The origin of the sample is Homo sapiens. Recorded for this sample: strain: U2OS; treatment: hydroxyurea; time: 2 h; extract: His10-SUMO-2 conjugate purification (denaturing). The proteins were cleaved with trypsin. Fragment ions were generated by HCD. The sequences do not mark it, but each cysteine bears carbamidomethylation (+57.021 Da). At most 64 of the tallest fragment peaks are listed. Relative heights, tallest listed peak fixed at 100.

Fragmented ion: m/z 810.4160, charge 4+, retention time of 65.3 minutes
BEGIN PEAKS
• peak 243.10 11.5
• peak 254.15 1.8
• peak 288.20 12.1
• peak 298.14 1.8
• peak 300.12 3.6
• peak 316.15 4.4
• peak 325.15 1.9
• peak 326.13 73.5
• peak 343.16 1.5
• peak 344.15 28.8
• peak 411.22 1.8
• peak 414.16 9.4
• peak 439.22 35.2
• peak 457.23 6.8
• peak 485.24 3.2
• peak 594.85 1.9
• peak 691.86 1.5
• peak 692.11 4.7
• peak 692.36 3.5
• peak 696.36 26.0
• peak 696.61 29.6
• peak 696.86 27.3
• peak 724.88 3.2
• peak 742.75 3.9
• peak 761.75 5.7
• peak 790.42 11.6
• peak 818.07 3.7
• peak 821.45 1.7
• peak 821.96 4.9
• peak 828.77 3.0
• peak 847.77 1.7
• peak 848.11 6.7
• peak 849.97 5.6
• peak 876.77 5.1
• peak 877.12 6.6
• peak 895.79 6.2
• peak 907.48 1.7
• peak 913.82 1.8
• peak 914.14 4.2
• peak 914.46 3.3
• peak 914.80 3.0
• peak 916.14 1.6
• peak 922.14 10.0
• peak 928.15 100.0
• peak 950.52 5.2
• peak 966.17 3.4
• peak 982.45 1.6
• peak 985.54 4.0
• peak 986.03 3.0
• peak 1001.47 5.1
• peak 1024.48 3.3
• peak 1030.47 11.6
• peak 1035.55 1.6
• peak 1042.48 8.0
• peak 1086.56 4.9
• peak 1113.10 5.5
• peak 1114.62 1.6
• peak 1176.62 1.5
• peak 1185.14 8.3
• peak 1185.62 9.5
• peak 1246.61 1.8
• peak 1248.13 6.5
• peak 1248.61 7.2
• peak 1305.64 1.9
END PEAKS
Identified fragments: 288.20 (y2 +LR), 594.85 (y10++), 821.45 (y15++), 849.97 (y16++ +G), 985.54 (y19++ +ASL), 1113.10 (y22++ +PGT), 1185.14 (y24++ +SG), 790.42 (y24+++), 828.77 (y25+++ +D), 847.77 (y26+++ +G), 876.77 (y27+++ +S), 895.79 (y28+++ +G), 928.15 (y29+++ +P), 243.10 (b2 +[+42.0106]-AE), 344.15 (b3 +T), 457.23 (b4 +L), 1176.62 (y24-NH3++), 326.13 (b3-H2O), 439.22 (b4-H2O), 316.15 (a3), 254.15 (int PGV)
Top hit: [+42.0106]-AETLPGSGDSGPGTASLGPGVAETGTRRLSELR [very likely]
PTMs: acetylation on the N-terminus | Chemical formula: C134H224N42O51 | Matched intensity: 57% | Protein match: Scaffold attachment factor B2 (SAFB2, Q14151) | Observed mass: 3237.635 Da | Order taken from the database: A1-E2, S10-G11, P12-T14, A15-L17, P19-E23, T24-E31, L32-R33